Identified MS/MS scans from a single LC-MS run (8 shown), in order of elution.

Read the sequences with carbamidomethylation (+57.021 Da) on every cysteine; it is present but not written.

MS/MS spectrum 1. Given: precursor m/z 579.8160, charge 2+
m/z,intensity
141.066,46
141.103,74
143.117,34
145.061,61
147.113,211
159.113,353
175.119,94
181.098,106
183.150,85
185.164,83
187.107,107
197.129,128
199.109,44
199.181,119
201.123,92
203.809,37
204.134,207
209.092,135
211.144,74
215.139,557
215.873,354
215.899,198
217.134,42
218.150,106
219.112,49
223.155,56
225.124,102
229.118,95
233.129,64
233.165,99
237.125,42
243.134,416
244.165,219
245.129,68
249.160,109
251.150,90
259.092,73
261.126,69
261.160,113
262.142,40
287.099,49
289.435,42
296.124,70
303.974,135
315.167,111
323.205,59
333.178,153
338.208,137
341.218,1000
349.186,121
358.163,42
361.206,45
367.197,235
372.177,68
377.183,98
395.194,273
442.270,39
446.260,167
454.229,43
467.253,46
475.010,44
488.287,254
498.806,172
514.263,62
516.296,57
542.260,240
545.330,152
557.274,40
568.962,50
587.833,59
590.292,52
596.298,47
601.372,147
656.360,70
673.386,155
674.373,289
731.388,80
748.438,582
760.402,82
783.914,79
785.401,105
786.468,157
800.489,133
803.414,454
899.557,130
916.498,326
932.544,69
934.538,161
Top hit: ELLEEVLEGK
Estimated confidence: secure
Lower-ranked matches: none close
Protein: Cingulin (CGN, F1MYN2)
Location: 483-492
Marked peaks: 147.113 [y1], 187.107 [y2-NH3], 204.134 [y2], 215.139 [a2], 225.124 [b2-H2O], 243.134 [b2], 315.167 [y3-H2O], 333.178 [y3], 338.208 [b3-H2O], 358.163 [int. EEV], 372.177 [int. LEE], 446.260 [y4], 467.253 [b4-H2O], 545.330 [y5], 596.298 [b5-H2O], 656.360 [y6-H2O], 674.373 [y6], 785.401 [y7-H2O], 803.414 [y7], 916.498 [y8]

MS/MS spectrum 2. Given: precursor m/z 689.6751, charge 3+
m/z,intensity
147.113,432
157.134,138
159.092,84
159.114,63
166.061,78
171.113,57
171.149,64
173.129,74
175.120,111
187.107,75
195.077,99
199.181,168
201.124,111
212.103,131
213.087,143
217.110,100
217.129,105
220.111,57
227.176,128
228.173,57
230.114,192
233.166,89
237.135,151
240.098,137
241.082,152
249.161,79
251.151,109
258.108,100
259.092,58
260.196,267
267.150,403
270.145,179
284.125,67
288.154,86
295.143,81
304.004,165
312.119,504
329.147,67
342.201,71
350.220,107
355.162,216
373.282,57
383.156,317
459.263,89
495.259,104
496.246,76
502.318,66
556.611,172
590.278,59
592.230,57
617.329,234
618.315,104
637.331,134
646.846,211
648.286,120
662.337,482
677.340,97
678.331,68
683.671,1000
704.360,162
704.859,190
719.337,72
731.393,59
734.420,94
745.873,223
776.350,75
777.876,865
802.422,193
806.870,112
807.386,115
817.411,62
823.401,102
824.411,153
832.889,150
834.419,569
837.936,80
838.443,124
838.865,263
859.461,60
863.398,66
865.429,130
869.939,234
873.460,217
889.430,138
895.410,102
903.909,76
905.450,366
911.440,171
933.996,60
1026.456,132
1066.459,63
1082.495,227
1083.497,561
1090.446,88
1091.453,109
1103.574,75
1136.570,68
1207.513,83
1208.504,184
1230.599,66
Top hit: QEAAIM[Oxidation]DYNRDIEEILK
Estimated confidence: secure
Lower-ranked matches: none close
Protein: Laminin subunit gamma-1 (LAMC1, F1MD77)
Location: 1567-1583
Marked peaks: 147.113 [y1], 230.114 [a2], 240.098 [b2-H2O], 241.082 [b2-NH3], 258.108 [b2], 260.196 [y2], 312.119 [b3-NH3], 329.147 [b3], 373.282 [y3], 383.156 [b4-NH3], 495.259 [b5-H2O], 496.246 [b5-NH3], 502.318 [y4], 646.846 [y10(2+)], 683.671 [precursor-H2O(3+)], 704.360 [y11(2+)], 704.859 [y11(2+) M+1], 745.873 [y12-CH4SO(2+)], 777.876 [y12(2+)], 802.422 [y13-CH4SO(2+)], 834.419 [y13(2+)], 837.936 [y14-CH4SO(2+)], 838.443 [y14-CH4SO(2+) M+1], 838.865 [b14-H2O(2+)], 869.939 [y14(2+)], 873.460 [y15-CH4SO(2+)], 895.410 [b15-H2O(2+)], 905.450 [y15(2+)]

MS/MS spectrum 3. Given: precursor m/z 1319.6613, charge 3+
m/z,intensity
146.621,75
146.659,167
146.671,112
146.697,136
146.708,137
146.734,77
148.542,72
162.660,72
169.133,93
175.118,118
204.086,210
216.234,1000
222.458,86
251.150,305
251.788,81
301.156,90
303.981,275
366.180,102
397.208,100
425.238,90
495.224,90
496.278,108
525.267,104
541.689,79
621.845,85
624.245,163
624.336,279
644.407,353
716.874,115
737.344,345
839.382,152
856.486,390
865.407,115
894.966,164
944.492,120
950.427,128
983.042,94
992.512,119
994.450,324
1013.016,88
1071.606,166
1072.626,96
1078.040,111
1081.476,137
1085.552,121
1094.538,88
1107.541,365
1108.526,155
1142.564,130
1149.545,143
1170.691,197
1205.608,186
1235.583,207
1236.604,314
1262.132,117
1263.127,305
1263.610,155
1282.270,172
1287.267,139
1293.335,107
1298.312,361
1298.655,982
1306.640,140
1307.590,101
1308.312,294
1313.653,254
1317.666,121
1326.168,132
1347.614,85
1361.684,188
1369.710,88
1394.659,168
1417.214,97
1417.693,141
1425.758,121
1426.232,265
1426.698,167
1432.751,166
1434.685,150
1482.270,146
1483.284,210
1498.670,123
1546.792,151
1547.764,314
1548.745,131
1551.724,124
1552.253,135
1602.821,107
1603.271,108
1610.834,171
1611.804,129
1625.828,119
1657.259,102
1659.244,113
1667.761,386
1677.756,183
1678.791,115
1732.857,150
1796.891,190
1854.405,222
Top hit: LHDEEIQELQAQIQEQHVQIDM[Oxidation]DVSKPDLTAALR
Estimated confidence: secure
Lower-ranked matches: none close
Protein: Vimentin (VIM, P48616)
Location: 237-270
Marked peaks: 175.118 [y1], 251.150 [b2], 366.180 [b3], 495.224 [b4], 644.407 [y6], 716.874 [y13(2+)], 737.344 [b6], 856.486 [y8], 865.407 [b7], 894.966 [y16(2+)], 944.492 [y17(2+)], 994.450 [b8], 1013.016 [y18(2+)], 1071.606 [y10], 1107.541 [b9], 1170.691 [y11], 1205.608 [b20(2+)], 1235.583 [b10], 1262.132 [y22(2+)], 1263.127 [b21(2+)], 1306.640 [b11], 1313.653 [precursor-H2O(3+)], 1317.666 [y23-NH3(2+)], 1326.168 [y23(2+)], 1361.684 [y24(2+)], 1417.214 [y25-NH3(2+)], 1432.751 [y13], 1434.685 [b12], 1482.270 [y26(2+)], 1546.792 [y27(2+)], 1547.764 [b13], 1610.834 [y28(2+)], 1657.259 [b28(2+)]

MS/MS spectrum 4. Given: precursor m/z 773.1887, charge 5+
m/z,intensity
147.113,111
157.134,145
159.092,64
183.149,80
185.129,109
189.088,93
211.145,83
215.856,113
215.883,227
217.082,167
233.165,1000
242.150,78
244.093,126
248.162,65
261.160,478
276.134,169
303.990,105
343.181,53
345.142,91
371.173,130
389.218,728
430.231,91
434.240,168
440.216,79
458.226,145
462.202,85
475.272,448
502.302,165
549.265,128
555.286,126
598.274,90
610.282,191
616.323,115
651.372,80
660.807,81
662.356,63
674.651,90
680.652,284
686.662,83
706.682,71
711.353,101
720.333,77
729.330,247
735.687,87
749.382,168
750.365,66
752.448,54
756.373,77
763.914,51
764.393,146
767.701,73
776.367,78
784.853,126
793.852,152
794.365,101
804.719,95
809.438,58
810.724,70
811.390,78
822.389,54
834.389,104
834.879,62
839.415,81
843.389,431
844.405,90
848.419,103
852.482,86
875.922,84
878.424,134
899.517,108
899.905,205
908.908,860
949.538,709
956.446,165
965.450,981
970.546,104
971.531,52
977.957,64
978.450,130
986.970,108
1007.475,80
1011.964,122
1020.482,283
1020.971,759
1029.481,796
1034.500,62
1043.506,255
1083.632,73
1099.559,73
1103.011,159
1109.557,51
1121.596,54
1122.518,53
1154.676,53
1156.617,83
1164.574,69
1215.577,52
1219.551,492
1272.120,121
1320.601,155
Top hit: SEAGLPAEVHIQDHGDGTHTITYIPLCPGAYTVTIK
Estimated confidence: probable
Lower-ranked matches: none close
Protein: Filamin A (FLNA, F1N169)
Location: 1199-1234
Marked peaks: 147.113 [y1], 189.088 [a2], 217.082 [b2], 345.142 [b4], 430.231 [a5], 440.216 [b5-H2O], 458.226 [b5], 475.272 [y9(2+)], 555.286 [b6], 756.373 [b22(3+)], 810.724 [b23(3+)], 848.419 [b24(3+)], 852.482 [y8], 949.538 [y9], 1109.557 [y10], 1215.577 [b23(2+)], 1272.120 [b24(2+)]
Probably co-isolated: DQFALAFHLINQK (2+, m/z 772.92): 244.093 [b2], 389.218 [y3], 462.202 [b4], 502.302 [y4], 752.448 [y6], 899.517 [y7], 970.546 [y8], 1083.632 [y9], 1154.676 [y10], 1156.617 [b10]

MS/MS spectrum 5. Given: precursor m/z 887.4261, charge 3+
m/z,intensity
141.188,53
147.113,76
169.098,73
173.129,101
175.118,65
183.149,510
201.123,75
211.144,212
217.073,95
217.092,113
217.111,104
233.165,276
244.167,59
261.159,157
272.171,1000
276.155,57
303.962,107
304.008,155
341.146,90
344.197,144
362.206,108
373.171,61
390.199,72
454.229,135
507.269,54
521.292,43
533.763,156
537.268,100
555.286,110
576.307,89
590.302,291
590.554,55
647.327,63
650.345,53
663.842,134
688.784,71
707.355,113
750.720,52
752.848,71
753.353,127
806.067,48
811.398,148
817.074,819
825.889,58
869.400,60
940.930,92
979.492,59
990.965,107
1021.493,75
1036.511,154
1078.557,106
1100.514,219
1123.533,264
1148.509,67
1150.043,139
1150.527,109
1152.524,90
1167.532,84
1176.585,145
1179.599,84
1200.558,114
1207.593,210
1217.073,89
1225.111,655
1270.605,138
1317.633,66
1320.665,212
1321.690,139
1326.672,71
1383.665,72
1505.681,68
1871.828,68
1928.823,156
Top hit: FITVGYVDDTQFVRFDSDAPDPR
Estimated confidence: probable
Lower-ranked matches: none close
Marked peaks: 175.118 [y1], 233.165 [a2], 261.159 [b2], 272.171 [y2], 344.197 [b3-H2O], 362.206 [b3], 537.268 [y5-H2O], 555.286 [y5], 825.889 [y14(2+)], 940.930 [y16(2+)], 1100.514 [y19(2+)], 1150.043 [y20(2+)], 1200.558 [y21(2+)]

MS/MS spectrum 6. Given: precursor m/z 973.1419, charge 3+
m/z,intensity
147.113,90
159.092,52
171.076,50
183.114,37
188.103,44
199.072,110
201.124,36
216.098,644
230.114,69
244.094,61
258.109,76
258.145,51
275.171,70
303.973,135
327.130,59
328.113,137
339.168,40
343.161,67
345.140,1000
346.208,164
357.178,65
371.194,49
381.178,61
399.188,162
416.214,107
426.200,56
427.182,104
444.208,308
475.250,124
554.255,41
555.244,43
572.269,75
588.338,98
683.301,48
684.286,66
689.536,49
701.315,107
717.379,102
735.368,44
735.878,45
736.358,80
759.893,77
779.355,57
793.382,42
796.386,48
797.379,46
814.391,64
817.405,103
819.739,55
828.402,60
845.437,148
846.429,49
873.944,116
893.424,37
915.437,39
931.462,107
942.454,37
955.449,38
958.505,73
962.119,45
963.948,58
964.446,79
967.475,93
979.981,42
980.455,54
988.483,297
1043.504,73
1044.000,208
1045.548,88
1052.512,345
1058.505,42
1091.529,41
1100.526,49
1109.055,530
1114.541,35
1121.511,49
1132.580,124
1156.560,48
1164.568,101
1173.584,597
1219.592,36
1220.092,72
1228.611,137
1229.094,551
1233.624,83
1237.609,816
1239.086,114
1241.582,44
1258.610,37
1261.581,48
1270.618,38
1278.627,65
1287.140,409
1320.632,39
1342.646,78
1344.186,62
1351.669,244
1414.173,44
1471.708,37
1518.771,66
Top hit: TNEVQELQNDLDRETSSLQELEAQK
Estimated confidence: secure
Lower-ranked matches: none close
Protein: Epidermal growth factor receptor substrate 15-like 1 (EPS15L1, A0A3Q1MMI6)
Location: 500-524
Marked peaks: 147.113 [y1], 183.114 [int. SL-H2O], 188.103 [a2], 199.072 [b2-NH3], 201.124 [int. SL], 216.098 [b2], 230.114 [int. QE-CO], 244.094 [int. NE], 258.109 [int. QE], 258.145 [y2-NH3], 275.171 [y2], 327.130 [b3-H2O], 328.113 [b3-NH3], 339.168 [int. EVQ-H2O], 343.161 [int. NEV], 345.140 [b3], 346.208 [y3], 357.178 [int. EVQ], 371.194 [int. QEL], 416.214 [a4], 426.200 [b4-H2O], 427.182 [b4-NH3], 444.208 [b4], 475.250 [y4], 554.255 [b5-H2O], 555.244 [b5-NH3], 572.269 [b5], 588.338 [y5], 683.301 [b6-H2O], 684.286 [b6-NH3], 701.315 [b6], 717.379 [y6], 759.893 [y13(2+)], 796.386 [b7-H2O], 797.379 [b7-NH3], 814.391 [b7], 817.405 [y14(2+)], 828.402 [y7-NH3], 845.437 [y7], 873.944 [y15(2+)], 893.424 [b15(2+)], 931.462 [y16(2+)], 942.454 [b8], 967.475 [precursor-NH3(3+)], 979.981 [y17-NH3(2+)], 980.455 [b17(2+)], 988.483 [y17(2+)], 1043.504 [y18-H2O(2+)], 1044.000 [y18-NH3(2+)], 1045.548 [y9], 1052.512 [y18(2+)], 1109.055 [y19(2+)], 1132.580 [y10], 1164.568 [y20-H2O(2+)], 1173.584 [y20(2+)], 1228.611 [y21-H2O(2+)], 1229.094 [y21-NH3(2+)], 1233.624 [y11], 1237.609 [y21(2+)], 1278.627 [y22-NH3(2+)], 1287.140 [y22(2+)], 1342.646 [y23-H2O(2+)], 1351.669 [y23(2+)], 1518.771 [y13]

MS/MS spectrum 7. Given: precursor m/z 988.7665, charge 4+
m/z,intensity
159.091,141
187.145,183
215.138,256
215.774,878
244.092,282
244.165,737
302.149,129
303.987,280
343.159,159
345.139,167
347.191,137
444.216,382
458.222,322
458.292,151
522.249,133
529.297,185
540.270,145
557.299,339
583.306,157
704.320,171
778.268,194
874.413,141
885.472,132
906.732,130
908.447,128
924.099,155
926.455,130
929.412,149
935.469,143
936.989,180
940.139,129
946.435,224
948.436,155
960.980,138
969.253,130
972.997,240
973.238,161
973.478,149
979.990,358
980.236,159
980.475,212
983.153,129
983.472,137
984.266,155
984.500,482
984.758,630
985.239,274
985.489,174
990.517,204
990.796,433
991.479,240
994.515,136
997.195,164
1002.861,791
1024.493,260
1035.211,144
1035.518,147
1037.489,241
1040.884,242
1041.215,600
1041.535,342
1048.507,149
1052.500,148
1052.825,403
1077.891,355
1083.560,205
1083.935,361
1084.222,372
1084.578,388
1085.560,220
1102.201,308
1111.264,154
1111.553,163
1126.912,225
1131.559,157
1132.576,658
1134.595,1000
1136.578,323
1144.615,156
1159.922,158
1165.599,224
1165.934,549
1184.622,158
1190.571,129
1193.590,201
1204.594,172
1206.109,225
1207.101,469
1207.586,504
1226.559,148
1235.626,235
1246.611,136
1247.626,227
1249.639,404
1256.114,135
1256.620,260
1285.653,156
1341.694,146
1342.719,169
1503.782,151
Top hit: LTDQVM[Oxidation]QNPQVLAALQERLDNVSHTPSSYIETLPK
Estimated confidence: probable
Lower-ranked matches: none close
Protein: Nucleosome assembly protein 1-like 4 (NAP1L4, Q2TA40)
Location: 27-61
Marked peaks: 187.145 [a2], 215.138 [b2], 244.165 [y2], 343.159 [int. DQV], 345.139 [int. TDQ], 458.222 [b4], 458.292 [y4], 529.297 [a5], 540.270 [b5-NH3], 557.299 [b5], 704.320 [b6], 929.412 [b8-NH3], 940.139 [b25(3+)], 946.435 [b8], 984.266 [precursor-H2O(4+)], 984.500 [precursor-NH3(4+)], 984.758 [precursor-NH3(4+) M+1], 1002.861 [y27(3+)], 1040.884 [y28(3+)], 1041.215 [y28(3+) M+1], 1083.560 [y29(3+)], 1131.559 [b20-H2O(2+)], 1132.576 [y30(3+)], 1134.595 [y10], 1165.599 [b31(3+)], 1165.934 [b31(3+) M+1], 1235.626 [y11], 1246.611 [y33(3+)], 1249.639 [y22(2+)], 1341.694 [y24(2+)], 1503.782 [y27(2+)]

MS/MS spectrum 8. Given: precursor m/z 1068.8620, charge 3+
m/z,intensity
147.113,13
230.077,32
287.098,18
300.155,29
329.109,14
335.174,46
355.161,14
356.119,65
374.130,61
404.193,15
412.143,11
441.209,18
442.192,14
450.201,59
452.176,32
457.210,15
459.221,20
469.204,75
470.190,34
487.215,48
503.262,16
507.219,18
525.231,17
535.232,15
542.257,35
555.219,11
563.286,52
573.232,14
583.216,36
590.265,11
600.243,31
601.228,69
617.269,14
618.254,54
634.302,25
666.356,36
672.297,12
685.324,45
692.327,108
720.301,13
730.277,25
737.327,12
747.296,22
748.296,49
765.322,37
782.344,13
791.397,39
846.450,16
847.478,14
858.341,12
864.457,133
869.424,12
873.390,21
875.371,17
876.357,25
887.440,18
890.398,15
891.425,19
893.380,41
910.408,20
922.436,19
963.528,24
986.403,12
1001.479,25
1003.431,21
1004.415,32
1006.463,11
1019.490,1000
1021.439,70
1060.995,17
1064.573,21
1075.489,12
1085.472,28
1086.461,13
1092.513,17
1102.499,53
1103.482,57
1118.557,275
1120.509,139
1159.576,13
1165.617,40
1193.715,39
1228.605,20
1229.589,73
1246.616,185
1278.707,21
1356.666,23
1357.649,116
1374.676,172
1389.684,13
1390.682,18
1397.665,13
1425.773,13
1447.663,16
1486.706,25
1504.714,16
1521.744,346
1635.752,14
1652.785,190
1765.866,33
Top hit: EGLLSMANAGSNTNGSQFFITTVPTPHLDGK
Estimated confidence: probable
Lower-ranked matches: none close
Protein: Peptidyl-prolyl cis-trans isomerase D (PPID, P26882)
Location: 115-145
Marked peaks: 147.113 [y1], 300.155 [b3], 666.356 [y6], 846.450 [y8-H2O], 864.457 [y8], 869.424 [b9-H2O], 963.528 [y9], 1064.573 [y10], 1159.576 [y22(2+)], 1165.617 [y11], 1278.707 [y12], 1425.773 [y13]

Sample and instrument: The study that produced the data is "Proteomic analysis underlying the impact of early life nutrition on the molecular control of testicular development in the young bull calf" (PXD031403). Taxon: Bos taurus. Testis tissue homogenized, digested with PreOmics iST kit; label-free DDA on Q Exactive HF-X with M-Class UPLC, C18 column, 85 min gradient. Experimental condition: material: testes parenchyma. Enzyme used for proteolysis: trypsin. Acquired with HCD fragmentation.